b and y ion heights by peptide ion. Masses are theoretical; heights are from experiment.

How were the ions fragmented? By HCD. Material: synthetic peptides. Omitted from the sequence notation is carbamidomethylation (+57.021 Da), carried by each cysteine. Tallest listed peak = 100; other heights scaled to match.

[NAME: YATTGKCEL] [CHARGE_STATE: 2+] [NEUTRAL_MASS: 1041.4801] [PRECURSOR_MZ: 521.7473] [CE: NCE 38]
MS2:
132.102 | 29 <y1>
235.108 | 100 <b2>
336.155 | 8 <b3>
421.175 | 39 <y3>
549.270 | 34 <y4>
606.292 | 66 <y5>
707.339 | 41 <y6>
808.387 | 34 <y7>
879.424 | 15 <y8>

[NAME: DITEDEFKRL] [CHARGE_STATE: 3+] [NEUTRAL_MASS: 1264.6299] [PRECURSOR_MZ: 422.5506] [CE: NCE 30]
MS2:
229.118 | 16 <b2>
282.187 | 9 <y4++>
288.203 | 11 <y2>
346.708 | 4 <y5++>
404.222 | 29 <y6++>
416.298 | 16 <y3>
468.743 | 20 <y7++>
519.267 | 100 <y8++>
563.366 | 22 <y4>
692.409 | 18 <y5>
807.436 | 60 <y6>
936.479 | 7 <y7>

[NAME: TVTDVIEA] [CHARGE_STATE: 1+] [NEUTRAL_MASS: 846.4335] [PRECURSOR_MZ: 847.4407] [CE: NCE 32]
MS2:
201.123 | 64 <b2>
219.098 | 5 <y2>
302.171 | 12 <b3>
332.182 | 8 <y3>
417.198 | 100 <b4>
516.266 | 42 <b5>
629.350 | 6 <b6>

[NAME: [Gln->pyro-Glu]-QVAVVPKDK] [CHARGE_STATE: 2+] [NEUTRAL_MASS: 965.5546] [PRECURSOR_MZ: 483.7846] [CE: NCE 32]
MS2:
147.113 | 10 <y1>
211.108 | 3 <b2>
262.140 | 9 <y2>
282.145 | 16 <b3>
293.682 | 3 <y5++>
343.216 | 2 <y6++>
353.218 | 39 <b7++>
378.734 | 8 <y7++>
381.213 | 39 <b4>
390.235 | 6 <y3>
480.282 | 4 <b5>
487.287 | 100 <y4>
586.356 | 54 <y5>
685.424 | 9 <y6>
756.461 | 6 <y7>

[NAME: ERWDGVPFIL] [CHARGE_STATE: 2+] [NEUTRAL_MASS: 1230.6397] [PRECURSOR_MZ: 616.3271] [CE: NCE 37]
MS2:
132.102 | 7 <y1>
245.186 | 16 <y2>
286.151 | 5 <b2>
420.704 | 5 <b7++>
489.307 | 3 <y4>
587.257 | 24 <b4>
644.279 | 35 <b5>
743.347 | 100 <b6>
840.400 | 4 <b7>
987.468 | 74 <b8>
1100.552 | 3 <b9>

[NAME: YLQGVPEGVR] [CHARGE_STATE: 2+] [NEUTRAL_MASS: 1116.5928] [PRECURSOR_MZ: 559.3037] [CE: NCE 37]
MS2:
175.119 | 14 <y1>
274.187 | 1 <y2>
277.155 | 11 <b2>
279.156 | 18 <y5++>
331.209 | 28 <y3>
405.213 | 2 <b3>
460.251 | 6 <y4>
462.235 | 3 <b4>
557.304 | 100 <y5>
656.373 | 9 <y6>
713.394 | 68 <y7>
841.453 | 50 <y8>
954.537 | 5 <y9>

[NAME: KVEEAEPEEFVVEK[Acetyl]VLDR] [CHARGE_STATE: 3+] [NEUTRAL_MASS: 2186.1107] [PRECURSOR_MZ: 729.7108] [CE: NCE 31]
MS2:
175.119 | 28 <y1>
290.146 | 36 <y2>
336.706 | 3 <y5++>
357.213 | 3 <b3>
401.227 | 1 <y6++>
403.230 | 26 <y3>
450.761 | 7 <y7++>
456.719 | 3 <b8++>
486.256 | 3 <b4>
502.298 | 30 <y4>
521.240 | 8 <b9++>
557.293 | 9 <b5>
594.775 | 6 <b10++>
644.309 | 2 <b11++>
672.404 | 42 <y5>
686.336 | 39 <b6>
801.446 | 72 <y6>
900.515 | 100 <y7>
912.431 | 17 <b8>
999.583 | 26 <y8>
1041.474 | 55 <b9>
1146.652 | 11 <y9>
1188.542 | 37 <b10>
1275.694 | 3 <y10>
1287.610 | 15 <b11>
1386.679 | 5 <b12>
1515.721 | 3 <b13>

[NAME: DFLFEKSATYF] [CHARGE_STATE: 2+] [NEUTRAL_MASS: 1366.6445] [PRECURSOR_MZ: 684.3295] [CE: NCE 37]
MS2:
166.086 | 64 <y1>
263.103 | 100 <b2>
329.150 | 24 <y2>
376.187 | 40 <b3>
523.255 | 8 <b4>
652.298 | 7 <b5>
716.361 | 11 <y6>
780.393 | 3 <b6>
845.404 | 10 <y7>
867.425 | 6 <b7>
938.462 | 3 <b8>
992.472 | 10 <y8>
1039.510 | 2 <b9>
1105.556 | 2 <y9>

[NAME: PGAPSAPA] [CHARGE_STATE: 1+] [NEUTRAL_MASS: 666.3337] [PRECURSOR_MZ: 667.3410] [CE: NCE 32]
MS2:
155.081 | 12 <b2>
187.108 | 68 <y2>
226.119 | 51 <b3>
258.145 | 21 <y3>
323.171 | 18 <b4>
410.203 | 25 <b5>
442.230 | 79 <y5>
481.241 | 100 <b6>
513.267 | 8 <y6>

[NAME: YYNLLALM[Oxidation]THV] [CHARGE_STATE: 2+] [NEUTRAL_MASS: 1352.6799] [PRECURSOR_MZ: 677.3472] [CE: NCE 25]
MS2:
255.145 | 6 <y2>
327.134 | 37 <b2>
356.193 | 9 <y3>
400.720 | 1 <y7++>
441.177 | 69 <b3>
503.228 | 16 <y4>
514.284 | 3 <y9++>
554.261 | 30 <b4>
595.816 | 3 <y10++>
616.312 | 38 <y5>
618.808 | 1 <b10++>
667.345 | 12 <b5>
687.349 | 100 <y6>
738.382 | 5 <b6>
800.433 | 87 <y7>
851.466 | 1 <b7>
913.518 | 25 <y8>
1027.560 | 60 <y9>
1190.624 | 4 <y10>

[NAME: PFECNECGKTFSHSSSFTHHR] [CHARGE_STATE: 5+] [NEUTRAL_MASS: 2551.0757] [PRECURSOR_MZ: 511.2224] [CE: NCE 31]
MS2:
156.593 | 13 <y2++>
175.119 | 100 <y1>
225.122 | 45 <y3++>
245.128 | 57 <b2>
275.646 | 12 <y4++>
312.178 | 87 <y2>
365.841 | 41 <y9+++>
374.171 | 45 <b3>
392.696 | 22 <y6++>
436.212 | 28 <y7++>
443.874 | 10 <y11+++>
449.237 | 77 <y3>
477.557 | 42 <y12+++>
479.728 | 64 <y8++>
520.255 | 12 <y13+++>
534.202 | 13 <b4>
539.262 | 66 <y14+++>
548.258 | 46 <y9++>
550.284 | 51 <y4>
591.774 | 56 <y10++>
592.606 | 50 <y15+++>
612.245 | 10 <b10++>
635.620 | 15 <y16+++>
648.245 | 24 <b5>
665.308 | 58 <y11++>
673.634 | 22 <y17+++>
697.353 | 40 <y5>
715.832 | 75 <y12++>
726.978 | 57 <y18+++>
777.287 | 13 <b6>
779.879 | 9 <y13++>
784.385 | 47 <y6>
808.390 | 28 <y14++>
871.417 | 40 <y7>
888.405 | 20 <y15++>
958.449 | 50 <y8>